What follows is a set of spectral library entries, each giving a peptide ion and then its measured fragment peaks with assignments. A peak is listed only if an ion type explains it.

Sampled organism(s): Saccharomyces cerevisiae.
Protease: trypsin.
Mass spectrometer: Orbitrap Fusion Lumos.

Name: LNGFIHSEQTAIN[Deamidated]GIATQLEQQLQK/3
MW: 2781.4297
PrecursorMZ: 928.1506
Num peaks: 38
258.145 21 y2-NH3
275.171 12 y2
286.140 12 internal-IN[Deamidated]G
357.177 12 internal-AIN[Deamidated]G
371.229 8 y3-NH3
388.255 9 y3
516.314 10 y4
555.276 85 b10-H2O++
564.277 8 b10++
590.791 26 b11-H2O++
599.796 23 b11++
627.347 10 y5-NH3
644.372 23 y5
682.366 13 b6
773.415 51 y6
792.933 10 y14++
886.499 52 y7
898.441 9 b8
997.531 10 y8-NH3
1014.557 37 y8
1026.499 23 b9
1109.538 9 b10-H2O
1115.604 68 y9
1127.547 19 b10
1168.632 9 y10-H2O
1169.618 8 y10-NH3
1180.574 28 b11-H2O
1186.641 100 y10
1198.584 78 b11
1299.727 13 y11
1300.733 18 y11 13C
1311.667 60 b12
1356.746 13 y12
1454.756 8 y13-NH3
1471.774 71 y13
1483.717 29 b14
1584.856 10 y14
1596.800 13 b15
Certainty: confident, 99%